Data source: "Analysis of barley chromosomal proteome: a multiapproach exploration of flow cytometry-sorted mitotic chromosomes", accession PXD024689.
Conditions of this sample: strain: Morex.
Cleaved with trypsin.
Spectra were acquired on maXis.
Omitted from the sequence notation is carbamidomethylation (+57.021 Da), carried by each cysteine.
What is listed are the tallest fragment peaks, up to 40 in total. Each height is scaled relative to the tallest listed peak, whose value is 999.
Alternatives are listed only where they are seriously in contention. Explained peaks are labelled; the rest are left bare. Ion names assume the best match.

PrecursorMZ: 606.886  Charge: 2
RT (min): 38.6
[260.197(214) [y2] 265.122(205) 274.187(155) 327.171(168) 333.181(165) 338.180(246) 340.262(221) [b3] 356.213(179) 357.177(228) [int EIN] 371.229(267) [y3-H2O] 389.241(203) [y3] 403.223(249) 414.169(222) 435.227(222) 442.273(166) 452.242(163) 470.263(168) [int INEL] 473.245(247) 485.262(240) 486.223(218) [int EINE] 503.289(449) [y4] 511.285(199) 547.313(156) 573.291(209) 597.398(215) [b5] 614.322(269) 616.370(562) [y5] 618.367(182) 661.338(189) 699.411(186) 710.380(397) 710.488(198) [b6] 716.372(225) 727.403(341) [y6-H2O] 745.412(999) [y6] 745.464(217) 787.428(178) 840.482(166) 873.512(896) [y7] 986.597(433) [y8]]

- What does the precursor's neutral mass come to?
  Using (m/z − 1.00728) × 2, the mass is 1211.757 Da.

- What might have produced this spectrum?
  - LLIKEINELK, near certain

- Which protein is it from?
  Proton pump-interactor 1 (LOC123399478, A0A8I6YA81), residues 965 to 974.

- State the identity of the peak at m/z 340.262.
  m/z 340.262: b3, the first 3 residues (LLI), charge 1+.

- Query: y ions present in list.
  y2, y3, y4, y5, y6, y7 and y8.

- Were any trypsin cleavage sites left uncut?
  The number of missed sites is 1: after K4.